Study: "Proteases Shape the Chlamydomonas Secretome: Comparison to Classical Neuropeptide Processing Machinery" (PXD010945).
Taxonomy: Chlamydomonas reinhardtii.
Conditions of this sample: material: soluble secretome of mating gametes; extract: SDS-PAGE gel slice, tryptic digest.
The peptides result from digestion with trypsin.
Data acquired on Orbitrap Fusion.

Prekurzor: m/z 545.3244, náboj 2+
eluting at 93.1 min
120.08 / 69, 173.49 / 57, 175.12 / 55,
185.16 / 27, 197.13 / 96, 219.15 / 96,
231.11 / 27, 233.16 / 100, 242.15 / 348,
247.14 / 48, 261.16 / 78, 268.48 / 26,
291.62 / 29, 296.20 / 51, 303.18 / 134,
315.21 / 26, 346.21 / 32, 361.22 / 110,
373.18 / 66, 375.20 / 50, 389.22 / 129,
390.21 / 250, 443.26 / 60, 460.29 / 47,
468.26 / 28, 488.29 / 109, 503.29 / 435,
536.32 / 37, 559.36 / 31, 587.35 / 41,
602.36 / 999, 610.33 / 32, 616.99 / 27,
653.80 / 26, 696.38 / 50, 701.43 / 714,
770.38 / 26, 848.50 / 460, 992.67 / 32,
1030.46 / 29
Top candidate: GALFVVISGAR, 99%
Molecular formula: C50H84N14O13
Calculated monoisotopic mass: 1088.6342 Da
Intensity explained: 86%
Cleavages seen: 7 of 10
Source protein: Sucrose phosphatase-like domain-containing protein (CHLRE_09g396500v5, A0A2K3DD66)
Residues: 59-69
Species: Chlamydomonas reinhardtii
Fragment matches:
175.12  y1 +R
303.18  y3 +GA
390.21  y4 +S
503.29  y5 +I
602.36  y6 +V
701.43  y7 +V
848.50  y8 +F
242.15  b3 +GAL
389.22  b4 +F
488.29  b5 +V
587.35  b6 +V
373.18  y4-NH3
361.22  a4
460.29  a5
559.36  a6
536.32  p-H2O 2+
219.15  int. FV-CO
233.16  int. LF-CO
247.14  int. FV
261.16  int. LF
346.21  int. FVV
120.08  imm(F)